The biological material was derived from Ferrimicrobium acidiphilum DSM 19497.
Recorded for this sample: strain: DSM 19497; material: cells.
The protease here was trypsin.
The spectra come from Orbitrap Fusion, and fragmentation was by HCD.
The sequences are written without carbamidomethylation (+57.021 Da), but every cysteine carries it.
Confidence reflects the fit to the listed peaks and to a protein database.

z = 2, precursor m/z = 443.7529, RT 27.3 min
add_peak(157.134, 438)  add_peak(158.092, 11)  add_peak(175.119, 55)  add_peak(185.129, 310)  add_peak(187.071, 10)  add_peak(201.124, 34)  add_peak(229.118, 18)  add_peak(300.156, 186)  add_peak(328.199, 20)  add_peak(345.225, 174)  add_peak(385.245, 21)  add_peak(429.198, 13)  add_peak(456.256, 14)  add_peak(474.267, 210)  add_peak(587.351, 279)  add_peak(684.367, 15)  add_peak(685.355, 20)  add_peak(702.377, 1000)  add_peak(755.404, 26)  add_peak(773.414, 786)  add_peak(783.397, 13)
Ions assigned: 175.119: y1; 345.225: y3; 474.267: y4; 587.351: y5; 702.377: y6; 773.414: y7; 185.129: b2; 300.156: b3; 158.092: y1-17; 328.199: y3-17; 456.256: y4-18; 684.367: y6-18; 685.355: y6-17; 755.404: y7-18; 157.134: a2; 187.071: int AD; 201.124: int DL-28; 229.118: int DL; 429.198: int ADLE
What it could be: {"IADLEGLR": "very strong"}
Molecular formula: C38H67N11O13
Calculated monoisotopic mass: 885.4920 Da
Mass error: -0.8 ppm
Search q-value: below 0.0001
Protein's organism: Ferrimicrobium acidiphilum
Precursor neutral mass: 885.491 Da